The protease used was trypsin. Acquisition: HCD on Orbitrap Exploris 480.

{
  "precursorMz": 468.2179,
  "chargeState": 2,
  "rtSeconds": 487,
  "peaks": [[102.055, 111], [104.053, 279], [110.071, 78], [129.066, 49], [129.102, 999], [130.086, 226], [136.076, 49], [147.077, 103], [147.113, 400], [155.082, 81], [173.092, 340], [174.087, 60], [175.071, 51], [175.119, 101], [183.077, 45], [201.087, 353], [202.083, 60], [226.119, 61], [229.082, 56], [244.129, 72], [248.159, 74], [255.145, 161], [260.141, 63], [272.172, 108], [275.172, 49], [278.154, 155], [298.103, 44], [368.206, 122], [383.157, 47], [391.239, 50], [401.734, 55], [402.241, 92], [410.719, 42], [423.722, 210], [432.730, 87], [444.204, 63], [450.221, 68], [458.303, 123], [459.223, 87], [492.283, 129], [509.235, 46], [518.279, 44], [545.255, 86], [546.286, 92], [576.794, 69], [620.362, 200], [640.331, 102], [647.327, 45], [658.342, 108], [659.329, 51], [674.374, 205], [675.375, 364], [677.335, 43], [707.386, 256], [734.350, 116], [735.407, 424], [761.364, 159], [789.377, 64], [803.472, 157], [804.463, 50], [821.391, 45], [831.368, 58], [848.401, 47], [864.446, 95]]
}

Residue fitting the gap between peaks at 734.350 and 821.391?
They sit 87.041 apart, and that matches serine (S) (residue mass 87.032).

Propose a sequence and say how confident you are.
NSGMEAAAGK 0.95

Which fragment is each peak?
129.102 y(1)-H2O
147.113 y(1)
104.053 immonium M
130.086 y(1)-NH3
734.350 y(8)
102.055 immonium E
546.286 y(6)
202.083 b(2)
174.087 a(2)
659.329 y(7)-H2O
275.172 y(3)
821.391 y(9)
677.335 y(7)
Another precursor seems to contribute: SSNEELEK/2 at m/z 468.22, with b(2) 175.071, y(4) 518.279, y(5) 647.327, y(6) 761.364, y(7) 848.401